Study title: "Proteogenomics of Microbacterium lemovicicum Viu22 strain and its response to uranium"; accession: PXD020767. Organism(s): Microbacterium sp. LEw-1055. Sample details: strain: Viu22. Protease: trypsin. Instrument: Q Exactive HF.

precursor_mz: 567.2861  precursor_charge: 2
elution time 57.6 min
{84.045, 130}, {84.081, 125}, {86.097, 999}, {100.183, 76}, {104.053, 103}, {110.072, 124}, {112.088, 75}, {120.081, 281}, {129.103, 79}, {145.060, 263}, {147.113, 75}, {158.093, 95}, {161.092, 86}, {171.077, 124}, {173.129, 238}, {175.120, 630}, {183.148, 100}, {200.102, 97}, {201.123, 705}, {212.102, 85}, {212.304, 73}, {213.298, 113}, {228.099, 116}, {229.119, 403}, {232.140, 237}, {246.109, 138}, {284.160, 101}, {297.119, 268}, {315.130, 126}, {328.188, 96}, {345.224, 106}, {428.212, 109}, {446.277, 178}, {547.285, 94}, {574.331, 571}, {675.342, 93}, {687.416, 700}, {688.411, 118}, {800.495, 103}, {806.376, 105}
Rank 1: DLVMQTVGDR (99%)
Modifications: none | Formula: C46H80N14O17S | Error: +2.6 ppm | Intensity explained: 41% | Backbone bonds with an ion: 5 of 9 | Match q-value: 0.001 | Precursor neutral mass: 1132.558 Da
Assigned peaks: 84.045 [Q-NH3 immonium] | 86.097 [L/I immonium] | 104.053 [M immonium] | 112.088 [R-NH3 immonium] | 158.093 [y1-NH3] | 175.120 [y1] | 201.123 [a2] | 229.119 [b2] | 328.188 [b3] | 547.285 [y5] | 675.342 [y6]
Likely also present: SGTSLIQTIGR/2 at m/z 566.82, with 145.060 [b2] | 232.140 [y2] | 246.109 [b3] | 345.224 [y3] | 446.277 [y4] | 574.331 [y5] | 687.416 [y6] | 800.495 [y7]